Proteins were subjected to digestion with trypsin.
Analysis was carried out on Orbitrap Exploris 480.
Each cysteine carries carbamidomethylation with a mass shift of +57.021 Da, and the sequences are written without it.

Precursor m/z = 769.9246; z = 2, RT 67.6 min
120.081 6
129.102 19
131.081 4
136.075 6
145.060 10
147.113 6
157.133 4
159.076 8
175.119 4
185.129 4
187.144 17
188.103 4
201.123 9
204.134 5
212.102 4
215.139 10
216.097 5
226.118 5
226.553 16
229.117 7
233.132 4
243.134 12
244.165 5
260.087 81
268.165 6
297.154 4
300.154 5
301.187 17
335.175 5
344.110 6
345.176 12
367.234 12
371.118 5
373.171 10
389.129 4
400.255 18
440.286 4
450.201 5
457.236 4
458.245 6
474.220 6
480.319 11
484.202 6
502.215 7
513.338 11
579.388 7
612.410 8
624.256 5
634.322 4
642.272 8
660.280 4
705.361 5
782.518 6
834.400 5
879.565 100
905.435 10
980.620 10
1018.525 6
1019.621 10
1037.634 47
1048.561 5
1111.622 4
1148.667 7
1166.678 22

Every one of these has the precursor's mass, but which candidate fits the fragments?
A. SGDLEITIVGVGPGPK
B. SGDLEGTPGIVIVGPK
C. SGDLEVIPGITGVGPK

B
Per candidate, the matched b and y ions number 9 for A, 17 for B and 10 for C.

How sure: 99%
Interpreted peaks: 129.10 is y1-H2O, 131.08 is internal-GT-CO, 145.06 is b2, 147.11 is y1, 159.08 is internal-GT, 201.12 is internal-DL-CO, 215.14 is internal-LE-CO, 229.12 is internal-DL, 243.13 is internal-LE, 244.17 is y2, 260.09 is b3, 268.17 is internal-PGI, 300.15 is internal-LEG, 301.19 is y3, 345.18 is a4, 367.23 is internal-PGIV, 373.17 is b4, 400.26 is y4, 440.29 is y9²⁺, 474.22 is a5, 480.32 is internal-PGIVI, 484.20 is b5-H2O, 502.22 is b5, 513.34 is y5, 579.39 is internal-PGIVIV, 612.41 is y6, 642.27 is b7-H2O, 660.28 is b7, 782.52 is y8, 879.57 is y9, 980.62 is y10, 1019.62 is y11-H2O, 1037.63 is y11, 1148.67 is y12-H2O, 1166.68 is y12